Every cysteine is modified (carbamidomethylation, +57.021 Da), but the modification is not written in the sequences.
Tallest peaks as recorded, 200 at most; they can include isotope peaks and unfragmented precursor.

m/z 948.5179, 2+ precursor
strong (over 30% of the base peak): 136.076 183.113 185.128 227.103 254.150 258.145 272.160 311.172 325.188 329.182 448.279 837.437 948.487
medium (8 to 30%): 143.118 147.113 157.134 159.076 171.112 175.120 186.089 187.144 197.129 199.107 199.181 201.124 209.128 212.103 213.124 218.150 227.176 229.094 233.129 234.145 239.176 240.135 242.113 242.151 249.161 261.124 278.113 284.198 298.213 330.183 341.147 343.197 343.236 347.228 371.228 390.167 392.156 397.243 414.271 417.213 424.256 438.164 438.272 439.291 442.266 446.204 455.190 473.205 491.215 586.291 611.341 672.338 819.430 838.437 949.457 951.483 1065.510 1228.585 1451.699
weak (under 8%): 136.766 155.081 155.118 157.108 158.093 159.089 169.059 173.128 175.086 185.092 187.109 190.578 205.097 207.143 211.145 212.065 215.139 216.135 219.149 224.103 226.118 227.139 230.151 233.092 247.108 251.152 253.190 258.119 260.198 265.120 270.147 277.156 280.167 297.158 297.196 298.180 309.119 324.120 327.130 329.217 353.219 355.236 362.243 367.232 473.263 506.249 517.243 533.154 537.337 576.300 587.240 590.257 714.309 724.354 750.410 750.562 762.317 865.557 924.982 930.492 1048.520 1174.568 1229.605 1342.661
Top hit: LSAVAILYNNPEYTLSK
Confidence in the match: confident, 99%
Modified residues: none
Formula: C87H138N20O27
Theoretical neutral mass: 1895.0040 Da
Error: +9.1 ppm
Share of listed intensity explained: 45%
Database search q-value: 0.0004
Observed mass: 1895.021 Da
Matched peaks: 136.076 is imm. Y, 147.113 is y1, 173.128 is a2, 183.113 is b2-H2O, 201.124 is b2, 216.135 is y2-H2O, 234.145 is y2, 240.135 is int. SAV-H2O, 242.151 is int. AVA, 254.150 is b3-H2O, 258.145 is int. SAV, 272.160 is b3, 284.198 is int. VAI, 298.213 is int. AIL, 329.182 is int. SAVA, 329.217 is y3-H2O, 330.183 is int. SAVA M+1, 341.147 is int. NPE, 343.236 is a4, 347.228 is y3, 353.219 is b4-H2O, 355.236 is int. AVAI, 371.228 is b4, 390.167 is int. PEY, 392.156 is int. YNN, 414.271 is a5, 424.256 is b5-H2O, 442.266 is b5, 448.279 is y4, 455.190 is int. NNPE, 491.215 is int. PEYT, 537.337 is b6-H2O, 611.341 is y5, 819.430 is y7-H2O, 837.437 is y7, 838.437 is y7 M+1, 951.483 is y8, 1065.510 is y9, 1228.585 is y10

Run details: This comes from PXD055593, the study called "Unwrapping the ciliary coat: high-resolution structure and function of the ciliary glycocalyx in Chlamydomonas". Sample from Chlamydomonas reinhardtii. Experimental condition: strain: M32; genotype: wild type; material: isolated cilia. Peptides were generated by digestion with trypsin. MS/MS on Q Exactive HF, fragmentation by HCD.